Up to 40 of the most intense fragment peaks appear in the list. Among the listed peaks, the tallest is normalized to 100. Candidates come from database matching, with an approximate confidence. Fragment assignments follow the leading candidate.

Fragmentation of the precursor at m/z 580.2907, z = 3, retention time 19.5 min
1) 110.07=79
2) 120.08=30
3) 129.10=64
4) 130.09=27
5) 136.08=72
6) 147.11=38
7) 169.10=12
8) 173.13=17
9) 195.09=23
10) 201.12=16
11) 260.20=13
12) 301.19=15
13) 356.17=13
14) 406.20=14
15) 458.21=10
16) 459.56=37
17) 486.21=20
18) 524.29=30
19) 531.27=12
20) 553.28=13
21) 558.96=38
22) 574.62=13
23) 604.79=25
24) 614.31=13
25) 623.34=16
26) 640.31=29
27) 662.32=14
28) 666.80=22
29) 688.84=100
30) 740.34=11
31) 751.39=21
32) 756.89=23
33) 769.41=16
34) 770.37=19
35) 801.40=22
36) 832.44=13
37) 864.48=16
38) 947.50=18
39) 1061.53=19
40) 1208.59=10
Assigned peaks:
147.11: y1 +K
260.20: y2 +I
623.34: y5 +SEF
751.39: y6 +Q
864.48: y7 +L
801.40: y14++
195.09: b2 +HG
486.21: b5 +AGY
614.31: b6 +K
666.80: b12++
740.34: b13++ +F
129.10: y1-H2O
130.09: y1-NH3
769.41: y14-CH4SO++
356.17: b7-NH3++
458.21: a5
558.96: precursor-CH4SO+++
574.62: precursor-NH3+++
110.07: immonium H
120.08: immonium F
136.08: immonium Y
Best candidate: HGAGYKNM[Oxidation]LQSEFIK (confidence 99%)
Modifications: oxidation on M8
Calculated mass: 1737.8508 Da
Mass error: -0.3 ppm
Share of listed intensity explained: 57%
Bond coverage: 10 of 14
Taxon: Akkermansia muciniphila
Precursor neutral mass: 1737.850 Da
Residues whose order the peaks leave open: A3-Y5, N7-M8, S11-E12

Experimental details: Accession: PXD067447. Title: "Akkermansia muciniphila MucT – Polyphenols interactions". The sample derives from Akkermansia muciniphila ATCC BAA-835. Digested with trypsin. Fragmentation was carried out by HCD, with Orbitrap Exploris 480 as the instrument.